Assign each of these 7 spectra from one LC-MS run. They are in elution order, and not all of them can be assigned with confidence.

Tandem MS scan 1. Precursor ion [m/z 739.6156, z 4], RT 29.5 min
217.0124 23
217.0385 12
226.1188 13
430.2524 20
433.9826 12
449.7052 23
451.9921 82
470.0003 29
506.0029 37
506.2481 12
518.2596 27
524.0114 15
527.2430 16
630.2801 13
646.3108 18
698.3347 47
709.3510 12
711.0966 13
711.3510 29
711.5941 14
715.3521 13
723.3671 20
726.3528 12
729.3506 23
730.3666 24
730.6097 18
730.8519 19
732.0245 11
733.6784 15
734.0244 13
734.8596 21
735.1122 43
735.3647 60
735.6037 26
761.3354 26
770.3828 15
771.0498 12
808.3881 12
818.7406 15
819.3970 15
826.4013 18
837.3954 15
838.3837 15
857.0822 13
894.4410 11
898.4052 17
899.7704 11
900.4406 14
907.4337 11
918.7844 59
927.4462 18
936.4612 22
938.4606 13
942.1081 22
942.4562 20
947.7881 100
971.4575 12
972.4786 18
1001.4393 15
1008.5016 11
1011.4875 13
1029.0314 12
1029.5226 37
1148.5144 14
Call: LSGQDVERGTFSHRHHVLHDQEVDR as its M+1 isotope 99%
Cleavages seen: 13 of 24
Annotated peaks:
217.0124 23 unknown
217.0385 12 unknown
226.1188 13 unknown
430.2524 20 unknown
433.9826 12 unknown
449.7052 23 y7^2
451.9921 82 unknown
470.0003 29 unknown
506.0029 37 unknown
506.2481 12 y8^2
518.2596 27 y4
524.0114 15 unknown
527.2430 16 unknown
630.2801 13 unknown
646.3108 18 y5
698.3347 47 unknown
709.3510 12 unknown
711.0966 13 y24^4
711.3510 29 y24^4 13C
711.5941 14 unknown
715.3521 13 unknown
723.3671 20 unknown
726.3528 12 unknown
729.3506 23 b7
730.3666 24 unknown
730.6097 18 unknown
730.8519 19 unknown
732.0245 11 b19^3
733.6784 15 unknown
734.0244 13 unknown
734.8596 21 precursor-18^4
735.1122 43 precursor-17^4
735.3647 60 precursor-17^4 13C
735.6037 26 unknown
761.3354 26 y6
770.3828 15 b20^3
771.0498 12 unknown
808.3881 12 unknown
818.7406 15 y20^3
819.3970 15 unknown
826.4013 18 unknown
837.3954 15 unknown
838.3837 15 unknown
857.0822 13 y21^3
894.4410 11 unknown
898.4052 17 y7
899.7704 11 y22^3
900.4406 14 unknown
907.4337 11 unknown
918.7844 59 y23^3
927.4462 18 b24^3
936.4612 22 unknown
938.4606 13 unknown
942.1081 22 unknown
942.4562 20 b9
947.7881 100 y24^3
971.4575 12 unknown
972.4786 18 b17^2
1001.4393 15 unknown
1008.5016 11 unknown
1011.4875 13 y8
1029.0314 12 b18^2
1029.5226 37 unknown
1148.5144 14 unknown

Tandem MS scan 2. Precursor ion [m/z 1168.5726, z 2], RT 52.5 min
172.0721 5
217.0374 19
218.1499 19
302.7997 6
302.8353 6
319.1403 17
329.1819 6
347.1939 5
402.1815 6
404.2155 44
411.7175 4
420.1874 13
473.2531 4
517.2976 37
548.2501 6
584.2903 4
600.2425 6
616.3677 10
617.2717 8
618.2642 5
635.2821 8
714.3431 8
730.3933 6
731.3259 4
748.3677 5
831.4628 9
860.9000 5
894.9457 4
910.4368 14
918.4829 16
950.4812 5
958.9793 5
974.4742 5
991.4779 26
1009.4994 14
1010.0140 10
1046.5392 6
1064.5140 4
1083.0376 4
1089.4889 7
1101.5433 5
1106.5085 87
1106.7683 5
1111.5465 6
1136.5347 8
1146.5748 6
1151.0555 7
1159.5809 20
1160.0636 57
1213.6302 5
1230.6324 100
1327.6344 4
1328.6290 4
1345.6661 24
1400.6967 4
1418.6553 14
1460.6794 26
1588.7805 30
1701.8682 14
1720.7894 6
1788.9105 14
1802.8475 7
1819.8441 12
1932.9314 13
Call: NGFTQSLKDDPSQSTNVLGEAK 75%
Annotated peaks:
172.0721 5 b2
217.0374 19 unknown
218.1499 19 y2
302.7997 6 unknown
302.8353 6 unknown
319.1403 17 b3
329.1819 6 y3-18
347.1939 5 y3
402.1815 6 b4-18
404.2155 44 y4
411.7175 4 unknown
420.1874 13 b4
473.2531 4 unknown
517.2976 37 y5
548.2501 6 b5
584.2903 4 unknown
600.2425 6 unknown
616.3677 10 y6
617.2717 8 b6-18
618.2642 5 b6-17
635.2821 8 b6
714.3431 8 unknown
730.3933 6 unknown
731.3259 4 b7-17
748.3677 5 b7
831.4628 9 y8
860.9000 5 b16^2
894.9457 4 y17^2
910.4368 14 b17^2
918.4829 16 y9
950.4812 5 y18-17^2
958.9793 5 y18^2
974.4742 5 b9-17
991.4779 26 b9
1009.4994 14 y19^2
1010.0140 10 unknown
1046.5392 6 y10
1064.5140 4 unknown
1083.0376 4 y20^2
1089.4889 7 b10-17
1101.5433 5 unknown
1106.5085 87 b10
1106.7683 5 unknown
1111.5465 6 y21^2
1136.5347 8 unknown
1146.5748 6 unknown
1151.0555 7 unknown
1159.5809 20 precursor-18^2
1160.0636 57 precursor-17^2
1213.6302 5 unknown
1230.6324 100 y12
1327.6344 4 y13-18
1328.6290 4 y13-17
1345.6661 24 y13
1400.6967 4 unknown
1418.6553 14 b13
1460.6794 26 y14
1588.7805 30 y15
1701.8682 14 y16
1720.7894 6 b16
1788.9105 14 y17
1802.8475 7 b17-17
1819.8441 12 b17
1932.9314 13 b18

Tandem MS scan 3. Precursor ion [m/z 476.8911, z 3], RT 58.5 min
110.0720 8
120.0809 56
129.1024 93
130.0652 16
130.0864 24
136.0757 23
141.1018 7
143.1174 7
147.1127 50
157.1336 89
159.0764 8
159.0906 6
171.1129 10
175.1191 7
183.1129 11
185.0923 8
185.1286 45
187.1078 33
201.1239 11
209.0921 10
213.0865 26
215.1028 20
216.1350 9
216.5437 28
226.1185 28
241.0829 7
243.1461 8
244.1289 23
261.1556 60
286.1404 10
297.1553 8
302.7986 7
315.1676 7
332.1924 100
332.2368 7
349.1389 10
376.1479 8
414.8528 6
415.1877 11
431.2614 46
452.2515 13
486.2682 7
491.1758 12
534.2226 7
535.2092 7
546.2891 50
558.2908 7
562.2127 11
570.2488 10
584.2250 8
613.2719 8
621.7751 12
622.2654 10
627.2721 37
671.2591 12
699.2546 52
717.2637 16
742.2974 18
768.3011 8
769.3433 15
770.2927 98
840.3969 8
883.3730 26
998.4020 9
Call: LAPDYDALDVANK with an aluminium ion in place of three protons (+23.958 Da); the site is not settled 90%
Annotated peaks:
110.0720 8 unknown
120.0809 56 unknown
129.1024 93 y1-18
130.0652 16 unknown
130.0864 24 y1-17
136.0757 23 imm(Y)
141.1018 7 unknown
143.1174 7 VA-28 internal
147.1127 50 y1
157.1336 89 a2
159.0764 8 unknown
159.0906 6 unknown
171.1129 10 VA internal
175.1191 7 unknown
183.1129 11 unknown
185.0923 8 unknown
185.1286 45 b2
187.1078 33 DV-28 internal
201.1239 11 unknown
209.0921 10 unknown
213.0865 26 unknown
215.1028 20 DV internal
216.1350 9 y4^2
216.5437 28 unknown
226.1185 28 unknown
241.0829 7 unknown
243.1461 8 y2-18
244.1289 23 y2-17
261.1556 60 y2
286.1404 10 DVA internal
297.1553 8 unknown
302.7986 7 unknown
315.1676 7 y3-17
332.1924 100 y3
332.2368 7 unknown
349.1389 10 unknown
376.1479 8 unknown
414.8528 6 unknown
415.1877 11 unknown
431.2614 46 y4
452.2515 13 unknown
486.2682 7 unknown
491.1758 12 unknown
534.2226 7 unknown
535.2092 7 unknown
546.2891 50 y5
558.2908 7 unknown
562.2127 11 unknown
570.2488 10 unknown
584.2250 8 b5
613.2719 8 unknown
621.7751 12 unknown
622.2654 10 unknown
627.2721 37 unknown
671.2591 12 a6
699.2546 52 b6
717.2637 16 unknown
742.2974 18 a7
768.3011 8 unknown
769.3433 15 unknown
770.2927 98 b7
840.3969 8 unknown
883.3730 26 b8
998.4020 9 b9

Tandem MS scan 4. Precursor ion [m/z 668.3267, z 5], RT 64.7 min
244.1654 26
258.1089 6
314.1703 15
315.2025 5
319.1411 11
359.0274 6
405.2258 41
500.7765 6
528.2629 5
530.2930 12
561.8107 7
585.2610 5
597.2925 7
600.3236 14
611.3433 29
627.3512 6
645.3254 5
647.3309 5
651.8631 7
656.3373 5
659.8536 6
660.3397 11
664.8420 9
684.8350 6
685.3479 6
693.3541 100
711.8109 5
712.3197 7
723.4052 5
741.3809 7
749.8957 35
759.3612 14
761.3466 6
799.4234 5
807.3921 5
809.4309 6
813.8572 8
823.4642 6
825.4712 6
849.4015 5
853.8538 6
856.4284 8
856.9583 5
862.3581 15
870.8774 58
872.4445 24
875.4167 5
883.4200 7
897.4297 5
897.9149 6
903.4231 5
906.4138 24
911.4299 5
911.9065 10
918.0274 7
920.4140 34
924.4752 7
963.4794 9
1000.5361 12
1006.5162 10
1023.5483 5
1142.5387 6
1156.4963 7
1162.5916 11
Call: NGFIQSLKDDPSQSANVLGEAQKLNDSQAPK + a potassium ion in place of a proton (+37.956 Da) (site open) 90%
Annotated peaks:
244.1654 26 y2
258.1089 6 GEA internal
314.1703 15 unknown
315.2025 5 y3
319.1411 11 b3
359.0274 6 unknown
405.2258 41 unknown
500.7765 6 y9^2
528.2629 5 unknown
530.2930 12 y5
561.8107 7 unknown
585.2610 5 PSQSAN internal
597.2925 7 unknown
600.3236 14 y11^2
611.3433 29 unknown
627.3512 6 unknown
645.3254 5 y6
647.3309 5 unknown
651.8631 7 unknown
656.3373 5 y12-17^2
659.8536 6 unknown
660.3397 11 unknown
664.8420 9 y12^2
684.8350 6 y13-17^2
685.3479 6 unknown
693.3541 100 y13^2
711.8109 5 unknown
712.3197 7 unknown
723.4052 5 unknown
741.3809 7 y14-17^2
749.8957 35 y14^2
759.3612 14 y7
761.3466 6 unknown
799.4234 5 y15^2
807.3921 5 unknown
809.4309 6 unknown
813.8572 8 b15^2
823.4642 6 unknown
825.4712 6 unknown
849.4015 5 unknown
853.8538 6 unknown
856.4284 8 unknown
856.9583 5 unknown
862.3581 15 b16-17^2
870.8774 58 b16^2
872.4445 24 y8
875.4167 5 unknown
883.4200 7 unknown
897.4297 5 unknown
897.9149 6 unknown
903.4231 5 unknown
906.4138 24 unknown
911.4299 5 unknown
911.9065 10 b17-17^2
918.0274 7 unknown
920.4140 34 b17^2
924.4752 7 unknown
963.4794 9 unknown
1000.5361 12 y9
1006.5162 10 unknown
1023.5483 5 unknown
1142.5387 6 unknown
1156.4963 7 b10
1162.5916 11 unknown

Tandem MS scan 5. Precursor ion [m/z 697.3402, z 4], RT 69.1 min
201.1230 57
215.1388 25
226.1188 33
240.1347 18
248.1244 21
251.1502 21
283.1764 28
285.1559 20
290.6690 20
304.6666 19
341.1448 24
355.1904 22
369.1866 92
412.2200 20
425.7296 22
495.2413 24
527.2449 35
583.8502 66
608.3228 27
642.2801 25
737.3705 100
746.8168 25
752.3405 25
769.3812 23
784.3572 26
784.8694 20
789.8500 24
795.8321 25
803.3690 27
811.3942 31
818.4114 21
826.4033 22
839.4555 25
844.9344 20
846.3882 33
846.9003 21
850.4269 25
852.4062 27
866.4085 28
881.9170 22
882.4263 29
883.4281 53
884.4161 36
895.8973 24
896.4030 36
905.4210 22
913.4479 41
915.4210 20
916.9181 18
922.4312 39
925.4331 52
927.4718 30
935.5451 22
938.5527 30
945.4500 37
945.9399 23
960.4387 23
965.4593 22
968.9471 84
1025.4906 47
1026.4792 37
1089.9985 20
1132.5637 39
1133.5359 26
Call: NRHSLEISSALNMFNIAPHGPDISK plus a calcium ion in place of two protons (+37.947 Da), site not determined 40%
Annotated peaks:
201.1230 57 unknown
215.1388 25 unknown
226.1188 33 unknown
240.1347 18 unknown
248.1244 21 b4^2
251.1502 21 unknown
283.1764 28 unknown
285.1559 20 unknown
290.6690 20 unknown
304.6666 19 b5^2
341.1448 24 unknown
355.1904 22 unknown
369.1866 92 b6^2
412.2200 20 unknown
425.7296 22 b7^2
495.2413 24 b4
527.2449 35 unknown
583.8502 66 unknown
608.3228 27 b5
642.2801 25 unknown
737.3705 100 b6
746.8168 25 unknown
752.3405 25 unknown
769.3812 23 unknown
784.3572 26 unknown
784.8694 20 unknown
789.8500 24 y14^2
795.8321 25 unknown
803.3690 27 unknown
811.3942 31 unknown
818.4114 21 unknown
826.4033 22 unknown
839.4555 25 unknown
844.9344 20 unknown
846.3882 33 y15^2
846.9003 21 unknown
850.4269 25 unknown
852.4062 27 unknown
866.4085 28 unknown
881.9170 22 y16^2
882.4263 29 y16^2 13C
883.4281 53 unknown
884.4161 36 unknown
895.8973 24 unknown
896.4030 36 unknown
905.4210 22 unknown
913.4479 41 unknown
915.4210 20 unknown
916.9181 18 y17-17^2
922.4312 39 unknown
925.4331 52 y17^2
927.4718 30 unknown
935.5451 22 unknown
938.5527 30 unknown
945.4500 37 unknown
945.9399 23 unknown
960.4387 23 y18-17^2
965.4593 22 unknown
968.9471 84 y18^2
1025.4906 47 y19^2
1026.4792 37 unknown
1089.9985 20 y20^2
1132.5637 39 unknown
1133.5359 26 unknown

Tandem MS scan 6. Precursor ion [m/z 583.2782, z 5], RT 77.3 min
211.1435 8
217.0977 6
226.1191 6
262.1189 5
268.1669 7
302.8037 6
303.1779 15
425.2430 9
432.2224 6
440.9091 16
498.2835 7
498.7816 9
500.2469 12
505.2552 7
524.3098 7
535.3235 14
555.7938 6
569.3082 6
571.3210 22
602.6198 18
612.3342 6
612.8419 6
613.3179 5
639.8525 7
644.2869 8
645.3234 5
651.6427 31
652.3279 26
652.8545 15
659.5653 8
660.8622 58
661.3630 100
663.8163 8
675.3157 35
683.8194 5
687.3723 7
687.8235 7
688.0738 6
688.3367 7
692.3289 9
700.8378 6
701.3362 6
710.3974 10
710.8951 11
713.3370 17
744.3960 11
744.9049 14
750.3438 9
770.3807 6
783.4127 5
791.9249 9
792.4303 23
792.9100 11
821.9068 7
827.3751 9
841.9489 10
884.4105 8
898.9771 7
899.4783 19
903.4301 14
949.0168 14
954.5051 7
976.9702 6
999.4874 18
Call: none found

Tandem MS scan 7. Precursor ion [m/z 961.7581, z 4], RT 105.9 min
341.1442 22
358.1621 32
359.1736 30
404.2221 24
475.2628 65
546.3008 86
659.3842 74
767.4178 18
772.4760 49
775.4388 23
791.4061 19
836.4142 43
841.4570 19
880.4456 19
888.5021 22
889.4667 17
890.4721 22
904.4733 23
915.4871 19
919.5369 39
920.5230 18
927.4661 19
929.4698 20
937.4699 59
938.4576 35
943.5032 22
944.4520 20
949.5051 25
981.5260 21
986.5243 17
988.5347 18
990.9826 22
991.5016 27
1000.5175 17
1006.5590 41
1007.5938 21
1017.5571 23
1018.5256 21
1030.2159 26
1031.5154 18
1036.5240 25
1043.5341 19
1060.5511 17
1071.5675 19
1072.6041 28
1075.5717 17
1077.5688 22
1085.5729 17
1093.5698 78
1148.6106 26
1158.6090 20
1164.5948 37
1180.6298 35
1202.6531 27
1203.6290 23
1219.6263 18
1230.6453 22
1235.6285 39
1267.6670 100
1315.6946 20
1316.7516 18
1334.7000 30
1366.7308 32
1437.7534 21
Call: DKPTYSVLLGQLFAFIGTNPDQAVSSSSFLLAAQTR as its M+1 isotope 90%
Cleavages seen: 17 of 35
Annotated peaks:
341.1442 22 PDQ internal
358.1621 32 unknown
359.1736 30 unknown
404.2221 24 y3
475.2628 65 y4
546.3008 86 y5
659.3842 74 y6
767.4178 18 b14^2
772.4760 49 y7
775.4388 23 unknown
791.4061 19 b7
836.4142 43 unknown
841.4570 19 unknown
880.4456 19 y17-18^2
888.5021 22 b16-18^2
889.4667 17 y17^2
890.4721 22 unknown
904.4733 23 b8
915.4871 19 unknown
919.5369 39 y8
920.5230 18 unknown
927.4661 19 unknown
929.4698 20 unknown
937.4699 59 y18-18^2
938.4576 35 unknown
943.5032 22 unknown
944.4520 20 unknown
949.5051 25 unknown
981.5260 21 unknown
986.5243 17 unknown
988.5347 18 unknown
990.9826 22 unknown
991.5016 27 unknown
1000.5175 17 b9-17
1006.5590 41 y9
1007.5938 21 unknown
1017.5571 23 b9
1018.5256 21 unknown
1030.2159 26 unknown
1031.5154 18 unknown
1036.5240 25 unknown
1043.5341 19 unknown
1060.5511 17 unknown
1071.5675 19 unknown
1072.6041 28 unknown
1075.5717 17 y10-18
1077.5688 22 unknown
1085.5729 17 unknown
1093.5698 78 unknown
1148.6106 26 unknown
1158.6090 20 unknown
1164.5948 37 unknown
1180.6298 35 y11
1202.6531 27 b11
1203.6290 23 b22^2
1219.6263 18 unknown
1230.6453 22 b23-17^2
1235.6285 39 unknown
1267.6670 100 y12
1315.6946 20 unknown
1316.7516 18 unknown
1334.7000 30 unknown
1366.7308 32 y13
1437.7534 21 y14

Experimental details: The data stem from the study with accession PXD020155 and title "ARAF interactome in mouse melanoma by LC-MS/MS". The biological source of the sample is Mus musculus. The study asks which proteins bind ARAF in NRAS-mutated mouse melanoma cells. Endogenous ARAF was immunoprecipitated from ARAF-only cells (BRAF and CRAF double knockout, 5 replicates) and from control cells with shRNA knockdown of ARAF (4 replicates). The immune complexes were compared by label-free quantitative LC-MS/MS. NP40 lysis; anti-ARAF immunoprecipitation with protein-A magnetic beads; on-bead trypsin/LysC digestion; C18 StageTip desalting; nanoLC on a 50 cm C18 column; Q Exactive HF-X, data-dependent top-20 HCD, label-free. Sample conditions: strain: NRAS-mutated mouse melanoma cells; material: cultured melanoma cells; medium: HAM F-12 with 10% fetal bovine serum; extract: anti-ARAF immunoprecipitation, on-bead tryptic digest. The digest was prepared with trypsin. Mass spectrometer Q Exactive HF-X, fragmentation HCD.